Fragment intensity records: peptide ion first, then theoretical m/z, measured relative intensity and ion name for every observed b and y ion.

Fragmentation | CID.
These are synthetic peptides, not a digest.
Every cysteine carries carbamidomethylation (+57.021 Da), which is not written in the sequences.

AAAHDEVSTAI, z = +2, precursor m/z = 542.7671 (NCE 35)
203.139 113 y2
304.187 57 y3
391.219 189 y4
436.211 19 y8++
441.701 207 b9++
477.220 999 b10++
490.287 38 y5
507.249 38 y10++
595.247 57 b6
694.315 339 b7
781.348 189 b8
882.395 320 b9
953.432 415 b10

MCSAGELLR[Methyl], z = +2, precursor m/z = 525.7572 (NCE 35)
189.135 40 y1
292.078 360 b2
302.219 80 y2
379.110 80 b3
380.222 10 y7++
415.303 90 y3
450.148 60 b4
460.237 190 y8++
507.169 40 b5
544.345 60 y4
601.367 300 y5
636.212 30 b6
672.404 190 y6
749.296 20 b7
759.436 999 y7
862.380 40 b8
919.467 100 y8

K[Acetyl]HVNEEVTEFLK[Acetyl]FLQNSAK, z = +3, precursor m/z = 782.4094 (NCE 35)
261.145 10 b4++
305.182 130 y3
308.172 10 b2
330.687 20 y6++
390.188 10 b6++
404.222 20 y7++
407.240 20 b3
419.225 330 y4
439.722 10 b7++
489.274 130 y8++
490.246 60 b8++
521.283 20 b4
545.816 140 y9++
547.283 549 y5
554.767 140 b9++
619.351 100 y10++
628.301 130 b10++
650.326 40 b5
660.367 360 y6
683.872 40 y11++
684.843 280 b11++
734.396 70 y12++
769.896 999 b12++
807.436 589 y7
843.430 959 b13++
848.451 20 y14++
878.437 110 b7
899.972 849 b14++
912.973 10 y15++
964.002 849 b15++
977.541 260 y8
979.484 110 b8
1021.023 460 b16++
1064.539 350 b17++
1088.058 20 y18++
1090.625 140 y9
1100.058 240 b18++
1108.527 110 b9
1237.694 30 y10
1255.595 70 b10
1368.679 70 b11
1538.785 10 b12

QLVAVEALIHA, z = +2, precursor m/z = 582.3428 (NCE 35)
242.150 180 b2
340.198 217 y3
341.218 409 b3
453.282 457 y4
461.771 96 y9++
511.324 108 b5
518.313 313 y10++
524.319 457 y5
537.819 999 b10++
640.366 144 b6
653.362 891 y6
752.430 842 y7
823.467 421 y8
824.488 84 b8
922.536 325 y9
937.572 120 b9

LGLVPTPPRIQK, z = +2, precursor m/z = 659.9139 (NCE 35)
284.197 160 b3
369.735 60 y6++
383.265 90 b4
468.785 250 y8++
518.319 100 y9++
574.861 20 y10++
581.366 30 b6
586.861 10 b11++
603.372 40 y11++
641.409 80 y5
738.462 140 y6
839.510 20 y7
936.562 999 y8
1044.656 10 b10
1172.715 20 b11

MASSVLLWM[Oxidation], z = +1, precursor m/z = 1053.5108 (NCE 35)
352.133 212 y2
377.149 12 b4
465.217 294 y3
476.217 47 b5
578.301 400 y4
589.301 247 b6
677.369 71 y5
702.385 717 b7
764.401 59 y6
851.433 106 y7
888.465 999 b8

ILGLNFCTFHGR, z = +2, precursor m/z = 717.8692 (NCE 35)
227.175 40 b2
232.140 90 y2
284.197 110 b3
369.199 230 y3
389.177 10 y6++
397.281 30 b4
462.711 30 y7++
511.324 50 b5
516.268 210 y4
519.732 110 y8++
576.274 120 y9++
602.303 20 b10++
604.785 999 y10++
617.315 220 y5
630.813 60 b11++
658.392 60 b6
661.327 350 y11++
777.346 370 y6
818.423 40 b7
919.471 30 b8
924.414 310 y7
1038.457 500 y8
1066.539 30 b9
1151.542 30 y9
1203.598 170 b10
1208.563 270 y10
1260.619 70 b11

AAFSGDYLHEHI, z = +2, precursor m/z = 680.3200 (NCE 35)
269.161 60 y2
290.150 40 b3
377.182 50 b4
398.203 60 y3
434.203 20 b5
492.233 70 y8++
535.262 450 y4
549.230 60 b6
609.283 999 y10++
614.773 420 b11++
644.801 160 y11++
648.346 150 y5
712.294 40 b7
811.410 240 y6
825.378 80 b8
926.437 110 y7
962.437 90 b9
983.458 350 y8
1070.490 330 y9
1091.479 60 b10
1217.559 70 y10
1228.538 10 b11

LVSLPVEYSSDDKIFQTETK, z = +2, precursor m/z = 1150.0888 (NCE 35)
478.251 90 y4
510.329 30 b5
606.309 30 y5
609.397 60 b6
612.809 20 y10++
656.325 20 y11++
699.841 30 y12++
717.362 20 b13++
738.440 80 b7
753.378 290 y6
773.904 40 b14++
781.373 40 y13++
845.894 40 y14++
847.438 20 b15++
866.462 110 y7
895.428 60 y15++
901.503 80 b8
911.467 20 b16++
943.955 999 y16++
988.535 200 b9
994.557 260 y8
1000.497 170 y17++
1026.512 60 b18++
1044.013 440 y18++
1075.567 70 b10
1077.036 100 b19++
1093.547 90 y19++
1109.584 589 y9
1190.594 100 b11
1224.611 80 y10
1305.621 30 b12
1311.643 150 y11
1398.675 280 y12
1433.716 50 b13
1546.800 150 b14
1561.738 410 y13
1690.781 160 y14
1693.868 40 b15
1789.849 50 y15
1821.927 40 b16
1886.902 480 y16
1922.975 40 b17

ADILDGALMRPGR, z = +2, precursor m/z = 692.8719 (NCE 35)
300.155 20 b3
329.193 90 y3
365.213 10 y6++
400.732 20 y7++
429.242 909 y8++
485.294 20 y4
486.756 40 y9++
528.266 30 b5
543.298 90 y10++
585.288 30 b6
599.840 999 y11++
605.816 20 b12++
616.335 30 y5
656.325 410 b7
657.353 140 y12++
729.419 10 y6
769.409 20 b8
800.456 10 y7
857.477 50 y8
900.450 40 b9
972.504 20 y9
1056.551 90 b10
1210.625 20 b12

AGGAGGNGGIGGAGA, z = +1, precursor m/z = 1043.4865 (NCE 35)
314.146 13 b5
332.156 27 y5
445.241 54 y6
485.210 81 b7
502.262 95 y7
542.232 40 b8
559.283 364 y8
599.253 67 b9
673.326 189 y9
712.337 580 b10
730.348 243 y10
769.359 310 b11
787.369 716 y11
826.380 175 b12
858.406 216 y12
897.417 999 b13
915.428 742 y13
954.439 391 b14
972.449 108 y14

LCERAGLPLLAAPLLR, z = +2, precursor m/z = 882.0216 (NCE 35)
274.122 10 b2
401.287 10 y3
403.165 10 b3
433.795 10 y8++
449.234 30 b8++
482.321 40 y9++
498.340 150 y4
505.776 30 b9++
559.266 170 b4
562.318 50 b10++
567.374 10 y11++
569.377 130 y5
597.837 40 b11++
602.892 20 y12++
630.303 40 b5
633.355 50 b12++
640.414 140 y6
680.943 799 y13++
681.882 90 b13++
687.324 60 b6
738.424 200 b14++
745.464 430 y14++
753.498 130 y7
800.408 180 b7
825.480 160 y15++
866.582 70 y8
897.461 30 b8
963.635 999 y9
1010.545 80 b9
1076.719 90 y10
1123.629 100 b10
1133.740 320 y11
1194.666 190 b11
1204.778 430 y12
1265.703 470 b12
1475.840 50 b14
1588.924 230 b15

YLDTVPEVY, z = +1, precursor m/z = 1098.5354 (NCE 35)
392.182 30 b3
507.245 999 y4
592.298 160 b5
606.313 30 y5
689.350 10 b6
707.361 10 y6
818.393 60 b7
822.388 10 y7
917.461 320 b8
935.472 10 y8

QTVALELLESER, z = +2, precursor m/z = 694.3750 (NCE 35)
230.114 61 b2
304.162 146 y2
329.182 49 b3
373.706 24 y6++
391.194 475 y3
400.219 61 b4
438.227 366 y7++
494.769 292 y8++
513.303 85 b5
520.236 865 y4
530.288 49 y9++
579.822 999 y10++
630.346 49 y11++
633.320 828 y5
642.346 207 b6
746.404 658 y6
755.430 292 b7
868.514 183 b8
875.447 914 y7
988.531 426 y8
997.556 171 b9
1059.568 402 y9
1084.589 97 b10
1158.636 268 y10
1213.631 24 b11
1259.684 37 y11